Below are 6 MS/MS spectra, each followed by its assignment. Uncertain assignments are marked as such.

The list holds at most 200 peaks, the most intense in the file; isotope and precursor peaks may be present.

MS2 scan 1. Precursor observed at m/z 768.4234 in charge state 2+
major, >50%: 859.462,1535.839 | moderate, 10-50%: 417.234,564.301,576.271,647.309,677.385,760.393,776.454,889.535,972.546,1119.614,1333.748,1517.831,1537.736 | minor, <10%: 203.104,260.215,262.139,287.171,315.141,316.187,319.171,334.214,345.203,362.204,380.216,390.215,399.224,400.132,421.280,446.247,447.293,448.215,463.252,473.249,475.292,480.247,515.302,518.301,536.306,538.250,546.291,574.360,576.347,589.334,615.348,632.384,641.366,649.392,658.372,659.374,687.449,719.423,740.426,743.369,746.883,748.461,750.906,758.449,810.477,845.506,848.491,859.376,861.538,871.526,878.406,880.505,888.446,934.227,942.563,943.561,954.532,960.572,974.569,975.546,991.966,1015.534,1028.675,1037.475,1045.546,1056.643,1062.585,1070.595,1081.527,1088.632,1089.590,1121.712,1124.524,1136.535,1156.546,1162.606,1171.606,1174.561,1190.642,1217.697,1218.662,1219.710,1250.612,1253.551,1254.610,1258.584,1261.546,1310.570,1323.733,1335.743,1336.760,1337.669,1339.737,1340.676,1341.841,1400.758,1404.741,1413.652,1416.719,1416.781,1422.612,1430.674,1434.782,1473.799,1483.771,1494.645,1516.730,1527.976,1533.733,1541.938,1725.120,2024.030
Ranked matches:
- TTK[+86.0368]FIVLAQEGSR (confidence 0.90)
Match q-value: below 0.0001
Annotated peaks: 319.171 y3, 448.215 y4, 576.271 y5, 647.309 y6, 760.393 y7, 859.462 y8, 972.546 y9, 1119.614 y10, 1333.748 y11, 1434.782 y12, 203.104 b2, 417.234 b3, 564.301 b4, 677.385 b5, 776.454 b6, 889.535 b7, 960.572 b8, 1088.632 b9, 743.369 y7-NH3, 954.532 y9-H2O, 658.372 y11-H2O(2+), 1416.781 y12-H2O, 399.224 b3-H2O, 546.291 b4-H2O, 659.374 b5-H2O, 758.449 b6-H2O, 380.216 b6-NH3(2+), 871.526 b7-H2O, 942.563 b8-H2O, 536.306 b9-NH3(2+), 649.392 a5, 748.461 a6, 861.538 a7, 1535.839 prec, 316.187 int TK[+86.0368], 334.214 int K[+86.0368]F-CO, 362.204 int K[+86.0368]F, 463.252 int TK[+86.0368]F, 475.292 int K[+86.0368]FI, 574.360 int K[+86.0368]FIV, 943.561 b8-H2O isotope

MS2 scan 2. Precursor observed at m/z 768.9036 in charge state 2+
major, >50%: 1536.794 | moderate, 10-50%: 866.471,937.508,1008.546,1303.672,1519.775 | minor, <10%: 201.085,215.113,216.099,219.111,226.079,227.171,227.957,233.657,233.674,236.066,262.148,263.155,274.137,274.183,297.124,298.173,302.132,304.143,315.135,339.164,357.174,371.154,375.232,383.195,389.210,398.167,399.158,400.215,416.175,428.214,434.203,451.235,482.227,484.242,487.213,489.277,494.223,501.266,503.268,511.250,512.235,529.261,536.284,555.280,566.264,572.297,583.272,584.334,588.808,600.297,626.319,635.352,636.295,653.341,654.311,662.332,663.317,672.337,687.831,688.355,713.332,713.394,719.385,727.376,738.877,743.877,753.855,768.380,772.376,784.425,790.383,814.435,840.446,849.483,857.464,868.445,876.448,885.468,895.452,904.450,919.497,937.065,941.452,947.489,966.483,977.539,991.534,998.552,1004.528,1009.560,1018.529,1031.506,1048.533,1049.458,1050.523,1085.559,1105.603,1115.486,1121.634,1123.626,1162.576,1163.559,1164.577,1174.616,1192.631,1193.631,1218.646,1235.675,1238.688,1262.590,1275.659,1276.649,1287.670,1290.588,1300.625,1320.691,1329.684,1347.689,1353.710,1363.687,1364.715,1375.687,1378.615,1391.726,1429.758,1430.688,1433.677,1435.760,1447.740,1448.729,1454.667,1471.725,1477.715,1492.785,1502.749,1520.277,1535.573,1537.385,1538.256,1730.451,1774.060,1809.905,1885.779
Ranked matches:
- TAENLAAK[+86.0368]YNISR (confidence 0.90)
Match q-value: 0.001
Annotated peaks: 262.148 y2, 375.232 y3, 489.277 y4, 866.471 y6, 937.508 y7, 1008.546 y8, 1121.634 y9, 1235.675 y10, 1364.715 y11, 1435.760 y12, 302.132 b3, 416.175 b4, 529.261 b5, 600.297 b6, 885.468 b8, 1048.533 b9, 1162.576 b10, 1275.659 b11, 919.497 y7-H2O, 1218.646 y10-NH3, 1347.689 y11-NH3, 398.167 b4-H2O, 511.250 b5-H2O, 512.235 b5-NH3, 583.272 b6-NH3, 654.311 b7-NH3, 868.445 b8-NH3, 1031.506 b9-NH3, 274.137 a3, 501.266 a5, 1536.794 prec, 201.085 int AE, 339.164 int ENL-H2O, 357.174 int ENL, 428.214 int AENL

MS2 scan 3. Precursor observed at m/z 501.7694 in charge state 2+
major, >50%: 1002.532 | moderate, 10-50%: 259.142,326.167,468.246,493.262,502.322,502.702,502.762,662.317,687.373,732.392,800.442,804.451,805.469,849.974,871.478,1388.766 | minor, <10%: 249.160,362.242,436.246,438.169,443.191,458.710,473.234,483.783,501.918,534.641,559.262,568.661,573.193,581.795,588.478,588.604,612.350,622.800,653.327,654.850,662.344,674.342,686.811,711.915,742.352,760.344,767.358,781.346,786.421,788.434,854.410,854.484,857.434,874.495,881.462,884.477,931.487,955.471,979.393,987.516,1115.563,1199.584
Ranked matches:
- MALK[+86.0368]NPDK (confidence 0.35)
- anything else (confidence 0.65)
Annotated peaks: 473.234 y4, 687.373 y5, 800.442 y6, 871.478 y7, 436.246 y7(2+), 493.262 prec-NH3(2+)

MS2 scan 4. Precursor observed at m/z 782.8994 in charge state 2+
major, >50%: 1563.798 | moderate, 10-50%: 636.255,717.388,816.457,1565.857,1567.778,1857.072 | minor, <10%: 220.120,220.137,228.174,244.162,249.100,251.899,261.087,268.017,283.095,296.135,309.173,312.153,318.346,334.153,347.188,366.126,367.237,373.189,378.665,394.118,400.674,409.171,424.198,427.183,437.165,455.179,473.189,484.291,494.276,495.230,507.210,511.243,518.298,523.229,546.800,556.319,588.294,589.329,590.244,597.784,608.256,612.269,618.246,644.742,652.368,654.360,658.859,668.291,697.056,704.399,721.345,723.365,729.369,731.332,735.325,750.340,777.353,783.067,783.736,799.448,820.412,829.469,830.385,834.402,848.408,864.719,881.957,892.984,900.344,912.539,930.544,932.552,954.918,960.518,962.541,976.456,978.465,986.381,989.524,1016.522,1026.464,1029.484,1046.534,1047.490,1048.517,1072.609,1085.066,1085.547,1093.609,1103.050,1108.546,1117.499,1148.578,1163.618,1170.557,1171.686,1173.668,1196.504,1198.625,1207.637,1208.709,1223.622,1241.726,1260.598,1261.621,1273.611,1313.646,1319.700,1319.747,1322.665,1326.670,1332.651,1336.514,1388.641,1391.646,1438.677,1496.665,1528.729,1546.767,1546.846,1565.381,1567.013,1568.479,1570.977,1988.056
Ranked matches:
- EIDDYIVQAK[+86.0368]ER (confidence 0.90)
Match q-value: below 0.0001
Annotated peaks: 518.298 y3, 589.329 y4, 717.388 y5, 816.457 y6, 546.800 y8(2+), 1207.637 y9, 1322.665 y10, 473.189 b4, 636.255 b5, 848.408 b7, 976.456 b8, 1047.490 b9, 1261.621 b10, 799.448 y6-NH3, 455.179 b4-H2O, 618.246 b5-H2O, 731.332 b6-H2O, 830.385 b7-H2O, 1029.484 b9-H2O, 608.256 a5, 820.412 a7, 507.210 int IDDY

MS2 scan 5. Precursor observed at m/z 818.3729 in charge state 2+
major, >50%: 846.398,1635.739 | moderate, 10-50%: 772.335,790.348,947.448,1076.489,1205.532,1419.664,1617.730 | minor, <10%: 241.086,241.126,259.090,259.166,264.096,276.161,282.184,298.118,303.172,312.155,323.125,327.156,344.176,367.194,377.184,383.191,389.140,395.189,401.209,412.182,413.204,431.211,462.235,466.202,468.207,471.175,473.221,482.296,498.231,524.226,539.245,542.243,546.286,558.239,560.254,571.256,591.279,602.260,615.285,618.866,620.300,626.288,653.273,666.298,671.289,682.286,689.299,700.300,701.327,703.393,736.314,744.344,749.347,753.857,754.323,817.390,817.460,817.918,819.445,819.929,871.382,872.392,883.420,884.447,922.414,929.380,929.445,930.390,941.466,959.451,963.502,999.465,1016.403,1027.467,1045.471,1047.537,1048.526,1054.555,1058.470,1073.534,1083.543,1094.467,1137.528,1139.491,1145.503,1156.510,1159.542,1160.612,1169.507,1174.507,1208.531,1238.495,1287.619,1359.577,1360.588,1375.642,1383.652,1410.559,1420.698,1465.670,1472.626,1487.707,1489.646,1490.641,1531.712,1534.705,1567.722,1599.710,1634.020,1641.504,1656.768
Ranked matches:
- ESK[+86.0368]EETPGTEWEK (confidence 0.90)
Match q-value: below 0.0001
Annotated peaks: 462.235 y3, 591.279 y4, 749.347 y6, 846.398 y7, 947.448 y8, 1076.489 y9, 1205.532 y10, 1419.664 y11, 753.857 y12(2+), 431.211 b3, 560.254 b4, 689.299 b5, 790.348 b6, 1045.471 b9, 1174.507 b10, 1489.646 b12, 929.445 y8-H2O, 1058.470 y9-H2O, 701.327 y11-H2O(2+), 413.204 b3-H2O, 542.243 b4-H2O, 671.289 b5-H2O, 772.335 b6-H2O, 1027.467 b9-H2O, 1156.510 b10-H2O, 736.314 b12-H2O(2+), 1635.739 prec, 473.221 int K[+86.0368]EE, 1490.641 b12 isotope

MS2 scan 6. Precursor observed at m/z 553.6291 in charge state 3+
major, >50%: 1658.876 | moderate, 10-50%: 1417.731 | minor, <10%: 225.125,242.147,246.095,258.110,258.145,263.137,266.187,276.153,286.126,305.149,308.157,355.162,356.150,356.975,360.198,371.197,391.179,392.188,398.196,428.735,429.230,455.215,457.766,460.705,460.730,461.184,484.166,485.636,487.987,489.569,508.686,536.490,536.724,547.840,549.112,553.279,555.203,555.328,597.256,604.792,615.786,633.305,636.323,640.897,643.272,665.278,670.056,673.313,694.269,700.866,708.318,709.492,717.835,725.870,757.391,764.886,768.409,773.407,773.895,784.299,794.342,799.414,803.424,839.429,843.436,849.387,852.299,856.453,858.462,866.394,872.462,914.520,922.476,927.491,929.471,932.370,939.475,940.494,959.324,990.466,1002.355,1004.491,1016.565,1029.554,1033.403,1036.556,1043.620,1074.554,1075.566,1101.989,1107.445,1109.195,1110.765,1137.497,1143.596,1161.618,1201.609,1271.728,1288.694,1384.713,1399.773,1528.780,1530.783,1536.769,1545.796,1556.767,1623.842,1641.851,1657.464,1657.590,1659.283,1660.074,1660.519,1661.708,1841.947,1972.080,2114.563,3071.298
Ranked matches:
- LQEK[+86.0368]FAPTRPEEK (confidence 0.35)
- anything else (confidence 0.65)
Annotated peaks: 276.153 y2, 856.453 y7, 428.735 y7(2+), 927.491 y8, 1074.554 y9, 1288.694 y10, 1417.731 y11, 1545.796 y12, 773.407 y12(2+), 242.147 b2, 371.197 b3, 803.424 b6, 258.145 y2-H2O, 839.429 y7-NH3, 700.866 y11-NH3(2+), 1528.780 y12-NH3, 764.886 y12-NH3(2+), 225.125 b2-NH3, 1658.876 prec

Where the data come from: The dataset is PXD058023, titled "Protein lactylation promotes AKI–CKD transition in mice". This sample is of Mus musculus origin. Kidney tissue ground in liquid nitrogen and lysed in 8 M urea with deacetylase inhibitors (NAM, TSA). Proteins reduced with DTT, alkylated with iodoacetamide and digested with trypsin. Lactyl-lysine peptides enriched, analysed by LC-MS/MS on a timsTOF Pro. Proteins were subjected to digestion with trypsin. Instrument of acquisition: timsTOF Pro. Where isotope peaks gave a fragment's charge, it was converted to its singly charged m/z.